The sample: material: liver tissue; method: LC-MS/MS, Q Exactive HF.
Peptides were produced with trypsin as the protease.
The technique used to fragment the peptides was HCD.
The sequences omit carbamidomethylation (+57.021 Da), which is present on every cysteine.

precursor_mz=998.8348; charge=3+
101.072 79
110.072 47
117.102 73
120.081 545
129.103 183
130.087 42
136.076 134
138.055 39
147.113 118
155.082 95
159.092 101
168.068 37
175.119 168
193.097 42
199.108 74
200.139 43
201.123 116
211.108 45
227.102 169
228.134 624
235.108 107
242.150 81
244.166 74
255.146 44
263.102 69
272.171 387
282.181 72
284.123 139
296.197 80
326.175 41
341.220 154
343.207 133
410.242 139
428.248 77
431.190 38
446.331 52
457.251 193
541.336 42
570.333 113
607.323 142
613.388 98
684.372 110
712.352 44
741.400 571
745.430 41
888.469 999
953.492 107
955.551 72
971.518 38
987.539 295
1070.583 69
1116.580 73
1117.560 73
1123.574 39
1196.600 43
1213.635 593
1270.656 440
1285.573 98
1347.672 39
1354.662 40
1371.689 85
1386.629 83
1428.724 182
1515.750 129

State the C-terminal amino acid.
Arginine, R.

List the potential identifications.
VQISLSQGSAVFDFSGTGPEVFGNLNAPR [99%]

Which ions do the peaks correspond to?
101.072 [immonium Q]; 120.081 [immonium F]; 155.082 [GP internal]; 175.119 [y(1)]; 199.108 [PE-CO internal]; 200.139 [a(2)]; 201.123 [IS internal]; 211.108 [b(2)-NH3]; 227.102 [PE internal]; 228.134 [b(2)]; 235.108 [FS internal]; 242.150 [QI internal]; 255.146 [y(2)-NH3]; 263.102 [FD internal]; 272.171 [y(2)]; 284.123 [GPE internal]; 341.220 [b(3)]; 343.207 [y(3)]; 410.242 [b(4)-H2O]; 428.248 [b(4)]; 457.251 [y(4)]; 541.336 [b(5)]; 570.333 [y(5)]; 607.323 [y(11)++]; 684.372 [y(6)]; 741.400 [y(7)]; 888.469 [y(8)]; 971.518 [b(10)]; 987.539 [y(9)]; 1070.583 [b(11)]; 1116.580 [y(10)]; 1196.600 [y(11)-NH3]; 1213.635 [y(11)]; 1270.656 [y(12)]; 1354.662 [y(13)-NH3]; 1371.689 [y(13)]; 1428.724 [y(14)]; 1515.750 [y(15)]